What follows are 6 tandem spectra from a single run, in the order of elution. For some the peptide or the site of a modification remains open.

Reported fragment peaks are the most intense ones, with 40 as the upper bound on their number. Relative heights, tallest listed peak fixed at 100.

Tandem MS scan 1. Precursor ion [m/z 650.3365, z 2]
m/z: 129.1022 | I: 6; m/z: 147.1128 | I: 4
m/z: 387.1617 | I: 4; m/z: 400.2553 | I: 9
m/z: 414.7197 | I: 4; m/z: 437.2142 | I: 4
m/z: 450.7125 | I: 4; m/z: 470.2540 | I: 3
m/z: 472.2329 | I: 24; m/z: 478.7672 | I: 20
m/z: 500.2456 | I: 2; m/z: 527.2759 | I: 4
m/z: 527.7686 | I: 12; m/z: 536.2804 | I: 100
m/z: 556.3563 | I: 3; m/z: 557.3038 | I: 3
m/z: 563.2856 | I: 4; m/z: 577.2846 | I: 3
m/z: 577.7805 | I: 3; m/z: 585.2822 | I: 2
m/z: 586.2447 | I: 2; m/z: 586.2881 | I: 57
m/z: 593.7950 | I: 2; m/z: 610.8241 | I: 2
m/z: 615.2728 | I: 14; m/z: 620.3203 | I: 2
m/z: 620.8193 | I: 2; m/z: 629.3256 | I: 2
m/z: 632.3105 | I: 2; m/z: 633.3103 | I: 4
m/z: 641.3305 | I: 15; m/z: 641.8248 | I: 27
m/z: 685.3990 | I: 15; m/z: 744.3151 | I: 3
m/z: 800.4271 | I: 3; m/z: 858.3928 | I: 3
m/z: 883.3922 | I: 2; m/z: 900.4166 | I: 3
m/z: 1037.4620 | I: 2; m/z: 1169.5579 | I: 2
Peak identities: {"y1-H2O": 129.1022, "y1": 147.1128, "int. DDR": 387.1617, "y4": 400.2553, "b7^2": 450.7125, "y8-NH3^2": 470.2540, "y8^2": 478.7672, "b4": 500.2456, "y9-H2O^2": 527.2759, "y9-NH3^2": 527.7686, "y9^2": 536.2804, "y5": 556.3563, "b10^2": 577.2846, "y10-NH3^2": 585.2822, "y10^2": 593.7950, "b5": 615.2728, "precursor-H2O^2": 641.3305, "precursor-NH3^2": 641.8248, "y6": 685.3990, "b6": 744.3151, "y7": 800.4271, "b7-NH3": 883.3922, "b7": 900.4166, "b9-NH3": 1037.4620, "y10-NH3": 1169.5579}
Match: LDDRDERPGVK - high
Precursor error: +0.4 ppm; Matched intensity: 69%

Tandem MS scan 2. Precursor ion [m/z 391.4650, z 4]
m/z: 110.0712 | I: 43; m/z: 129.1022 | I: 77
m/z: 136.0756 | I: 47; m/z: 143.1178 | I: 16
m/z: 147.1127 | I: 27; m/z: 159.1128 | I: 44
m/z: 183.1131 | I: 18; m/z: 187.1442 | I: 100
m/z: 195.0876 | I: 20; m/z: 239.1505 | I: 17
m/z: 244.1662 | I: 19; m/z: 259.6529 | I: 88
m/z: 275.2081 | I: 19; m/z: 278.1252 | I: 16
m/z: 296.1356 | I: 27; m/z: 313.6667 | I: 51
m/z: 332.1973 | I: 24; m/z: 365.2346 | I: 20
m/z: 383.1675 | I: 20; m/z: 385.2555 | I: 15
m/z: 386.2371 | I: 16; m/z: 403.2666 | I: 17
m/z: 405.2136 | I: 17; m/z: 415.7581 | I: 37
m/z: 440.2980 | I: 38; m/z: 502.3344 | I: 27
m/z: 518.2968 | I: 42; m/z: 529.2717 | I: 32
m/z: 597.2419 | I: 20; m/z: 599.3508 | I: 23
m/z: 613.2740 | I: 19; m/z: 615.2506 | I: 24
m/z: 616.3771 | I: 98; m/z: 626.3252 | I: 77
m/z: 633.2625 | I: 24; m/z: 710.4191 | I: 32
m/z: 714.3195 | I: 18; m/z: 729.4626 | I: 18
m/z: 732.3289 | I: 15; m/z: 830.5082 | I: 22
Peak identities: {"H immonium": 110.0712, "y1-H2O": 129.1022, "Y immonium": 136.0756, "y1": 147.1127, "int. GH": 195.0876, "y2": 275.2081, "b3-H2O": 278.1252, "b3": 296.1356, "y6^2": 365.2346, "y3-H2O": 385.2555, "y3-NH3": 386.2371, "y3": 403.2666, "y7^2": 415.7581, "y4": 502.3344, "y5-NH3": 599.3508, "b6-H2O": 615.2506, "y5": 616.3771, "b6": 633.2625, "b7-H2O": 714.3195, "y6": 729.4626, "b7": 732.3289, "y7": 830.5082}
Match: TGHYSSVTINVQKK selected as M+1 - high
Matched intensity: 49%

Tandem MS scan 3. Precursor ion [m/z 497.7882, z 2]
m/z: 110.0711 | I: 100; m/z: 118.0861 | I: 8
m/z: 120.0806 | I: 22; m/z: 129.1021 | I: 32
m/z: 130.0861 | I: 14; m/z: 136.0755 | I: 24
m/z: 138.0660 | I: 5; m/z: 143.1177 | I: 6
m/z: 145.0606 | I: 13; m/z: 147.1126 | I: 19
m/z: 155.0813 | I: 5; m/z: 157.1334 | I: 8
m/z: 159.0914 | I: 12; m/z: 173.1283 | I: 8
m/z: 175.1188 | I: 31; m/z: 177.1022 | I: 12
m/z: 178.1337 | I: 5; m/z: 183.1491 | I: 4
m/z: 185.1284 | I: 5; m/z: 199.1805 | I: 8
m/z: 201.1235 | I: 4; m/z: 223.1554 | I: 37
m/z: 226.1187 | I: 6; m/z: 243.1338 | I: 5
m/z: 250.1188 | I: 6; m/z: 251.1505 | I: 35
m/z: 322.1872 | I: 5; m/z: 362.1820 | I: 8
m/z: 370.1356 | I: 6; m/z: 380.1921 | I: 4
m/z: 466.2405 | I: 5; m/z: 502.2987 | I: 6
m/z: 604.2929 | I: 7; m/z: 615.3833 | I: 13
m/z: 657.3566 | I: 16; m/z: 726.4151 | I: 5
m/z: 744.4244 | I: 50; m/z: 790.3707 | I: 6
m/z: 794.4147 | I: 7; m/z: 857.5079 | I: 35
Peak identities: {"H immonium": 110.0711, "y1": 175.1188, "a2": 223.1554, "int. LE": 243.1338, "b2": 251.1505, "b3-H2O": 362.1820, "b3": 380.1921, "y4": 502.2987, "y5": 615.3833, "y6-H2O": 726.4151, "y6": 744.4244, "y7": 857.5079}
Match: HLEIIVDR - high
Precursor error: +1.1 ppm; Matched intensity: 54%

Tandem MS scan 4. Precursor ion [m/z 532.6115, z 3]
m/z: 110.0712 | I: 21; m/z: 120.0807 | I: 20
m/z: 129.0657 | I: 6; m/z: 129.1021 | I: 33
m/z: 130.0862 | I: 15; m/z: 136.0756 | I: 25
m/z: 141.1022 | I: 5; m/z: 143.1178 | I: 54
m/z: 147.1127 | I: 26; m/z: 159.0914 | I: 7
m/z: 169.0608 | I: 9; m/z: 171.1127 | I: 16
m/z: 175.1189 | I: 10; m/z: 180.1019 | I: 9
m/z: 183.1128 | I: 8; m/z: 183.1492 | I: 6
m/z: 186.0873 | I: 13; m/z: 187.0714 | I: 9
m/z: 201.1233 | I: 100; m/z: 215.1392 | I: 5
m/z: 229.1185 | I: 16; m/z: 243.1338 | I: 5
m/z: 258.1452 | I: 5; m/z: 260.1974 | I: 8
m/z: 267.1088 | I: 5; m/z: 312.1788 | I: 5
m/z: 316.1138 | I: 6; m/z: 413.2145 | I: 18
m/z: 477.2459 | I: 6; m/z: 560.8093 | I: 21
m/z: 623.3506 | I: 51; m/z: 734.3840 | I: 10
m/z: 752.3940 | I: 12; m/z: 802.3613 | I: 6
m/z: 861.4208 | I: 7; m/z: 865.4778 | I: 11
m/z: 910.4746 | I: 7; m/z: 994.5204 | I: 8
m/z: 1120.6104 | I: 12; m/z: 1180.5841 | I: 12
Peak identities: {"H immonium": 110.0712, "y1-H2O": 129.1021, "y1-NH3": 130.0862, "a2": 143.1178, "y1": 147.1127, "b2": 171.1127, "b3": 258.1452, "y2": 260.1974, "y10^2": 560.8093, "y8": 910.4746, "y10": 1120.6104}
Match: AVSSMPLNHN(deam)GNLIK - low or AVSSMPLN(deam)HNGNLIK - very low or AVSSMPLNHNGN(deam)LIK - very low

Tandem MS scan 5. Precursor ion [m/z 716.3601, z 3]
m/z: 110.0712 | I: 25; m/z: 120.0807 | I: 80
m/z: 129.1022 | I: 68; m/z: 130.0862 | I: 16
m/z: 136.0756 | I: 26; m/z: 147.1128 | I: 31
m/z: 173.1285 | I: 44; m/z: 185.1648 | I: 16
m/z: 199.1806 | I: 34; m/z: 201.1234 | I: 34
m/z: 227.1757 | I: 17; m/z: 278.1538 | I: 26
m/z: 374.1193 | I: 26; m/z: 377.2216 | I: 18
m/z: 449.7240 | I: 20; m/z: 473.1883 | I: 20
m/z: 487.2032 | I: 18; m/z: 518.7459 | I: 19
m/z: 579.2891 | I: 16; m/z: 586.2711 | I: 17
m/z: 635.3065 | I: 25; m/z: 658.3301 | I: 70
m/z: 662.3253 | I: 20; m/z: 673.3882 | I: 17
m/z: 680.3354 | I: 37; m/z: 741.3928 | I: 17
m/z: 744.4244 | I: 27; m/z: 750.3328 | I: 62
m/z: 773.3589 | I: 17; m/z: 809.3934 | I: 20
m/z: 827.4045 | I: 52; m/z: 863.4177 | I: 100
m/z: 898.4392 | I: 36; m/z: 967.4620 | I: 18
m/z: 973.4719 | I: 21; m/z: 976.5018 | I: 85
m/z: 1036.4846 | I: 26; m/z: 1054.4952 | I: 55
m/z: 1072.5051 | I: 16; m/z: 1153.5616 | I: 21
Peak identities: none made
Match: unidentified

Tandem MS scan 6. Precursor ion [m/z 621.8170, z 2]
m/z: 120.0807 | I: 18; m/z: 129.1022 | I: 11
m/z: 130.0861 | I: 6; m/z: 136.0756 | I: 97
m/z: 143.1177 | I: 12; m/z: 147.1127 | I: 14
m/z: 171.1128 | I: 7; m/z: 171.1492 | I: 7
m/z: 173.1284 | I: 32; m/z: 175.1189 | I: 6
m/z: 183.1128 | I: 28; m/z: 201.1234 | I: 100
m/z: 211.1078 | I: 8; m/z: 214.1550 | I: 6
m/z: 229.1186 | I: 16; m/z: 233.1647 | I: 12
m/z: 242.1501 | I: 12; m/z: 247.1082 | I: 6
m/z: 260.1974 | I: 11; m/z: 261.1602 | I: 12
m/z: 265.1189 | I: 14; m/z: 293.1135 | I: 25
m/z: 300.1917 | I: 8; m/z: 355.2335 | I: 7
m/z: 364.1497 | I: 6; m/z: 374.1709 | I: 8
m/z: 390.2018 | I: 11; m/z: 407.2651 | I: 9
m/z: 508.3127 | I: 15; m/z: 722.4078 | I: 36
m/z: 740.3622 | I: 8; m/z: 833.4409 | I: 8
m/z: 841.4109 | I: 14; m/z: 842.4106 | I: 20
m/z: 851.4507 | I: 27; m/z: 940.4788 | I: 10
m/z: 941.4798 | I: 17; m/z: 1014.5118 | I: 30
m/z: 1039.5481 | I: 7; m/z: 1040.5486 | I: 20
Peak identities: {"F immonium": 120.0807, "y1-H2O": 129.1022, "y1-NH3": 130.0861, "Y immonium": 136.0756, "y1": 147.1127, "a2": 201.1234, "b2-H2O": 211.1078, "b2": 229.1186, "int. FL-CO": 233.1647, "y2": 260.1974, "int. FL": 261.1602, "int. YE-CO": 265.1189, "int. YE": 293.1135, "int. DTF": 364.1497, "b3-H2O": 374.1709, "y3": 407.2651, "y4": 508.3127, "y6": 722.4078, "y7-H2O": 833.4409, "y7": 851.4507, "y8": 1014.5118}
Match: EVYEVDTFLK - high
Precursor error: +1.2 ppm; Matched intensity: 67%

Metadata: Enzyme used for proteolysis: trypsin. The peptide ions were fragmented by HCD; the mass spectrometer was Orbitrap Exploris 480.